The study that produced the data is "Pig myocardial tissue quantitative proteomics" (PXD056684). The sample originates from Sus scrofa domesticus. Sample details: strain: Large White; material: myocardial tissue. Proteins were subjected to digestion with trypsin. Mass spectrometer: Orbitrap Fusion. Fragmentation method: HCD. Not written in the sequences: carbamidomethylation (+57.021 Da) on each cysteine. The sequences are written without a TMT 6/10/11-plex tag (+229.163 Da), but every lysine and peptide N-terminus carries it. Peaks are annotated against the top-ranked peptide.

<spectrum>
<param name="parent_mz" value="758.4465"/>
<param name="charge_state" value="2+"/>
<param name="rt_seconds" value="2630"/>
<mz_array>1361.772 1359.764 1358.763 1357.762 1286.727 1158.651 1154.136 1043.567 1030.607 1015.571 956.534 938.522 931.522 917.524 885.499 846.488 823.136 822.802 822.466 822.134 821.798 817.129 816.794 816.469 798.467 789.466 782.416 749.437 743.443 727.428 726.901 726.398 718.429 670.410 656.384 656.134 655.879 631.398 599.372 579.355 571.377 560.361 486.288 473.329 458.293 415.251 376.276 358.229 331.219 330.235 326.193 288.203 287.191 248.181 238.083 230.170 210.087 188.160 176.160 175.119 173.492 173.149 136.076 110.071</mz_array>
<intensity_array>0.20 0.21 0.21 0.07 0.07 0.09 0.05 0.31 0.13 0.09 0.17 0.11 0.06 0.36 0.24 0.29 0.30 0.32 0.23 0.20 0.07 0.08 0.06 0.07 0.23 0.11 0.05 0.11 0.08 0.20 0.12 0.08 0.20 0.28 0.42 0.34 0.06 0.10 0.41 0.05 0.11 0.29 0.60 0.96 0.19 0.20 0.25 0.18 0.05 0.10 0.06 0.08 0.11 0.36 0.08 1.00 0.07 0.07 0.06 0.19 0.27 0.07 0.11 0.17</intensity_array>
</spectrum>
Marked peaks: 376.276 y1 | 473.329 y2 | 560.361 y3 | 631.398 y4 | 718.429 y5 | 789.466 y6 | 846.488 y7 | 917.524 y8 | 1030.607 y9 | 287.191 b1 | 358.229 b2 | 415.251 b3 | 486.288 b4 | 599.372 b5 | 670.410 b6 | 727.428 b7 | 798.467 b8 | 885.499 b9 | 956.534 b10 | 1043.567 b11 | 938.522 b10-18 | 330.235 a2 | 458.293 a4 | 571.377 a5 | 1015.571 a11 | 749.437 precursor-18(2+) | 230.170 tag ion
Potential peptides:
1. GAGAIAGASASPK (secure)
Theoretical neutral mass: 1514.8822 Da | Precursor error: -2.5 ppm | Bonds covered: 12 of 12 | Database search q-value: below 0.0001 | Measured neutral mass: 1514.878 Da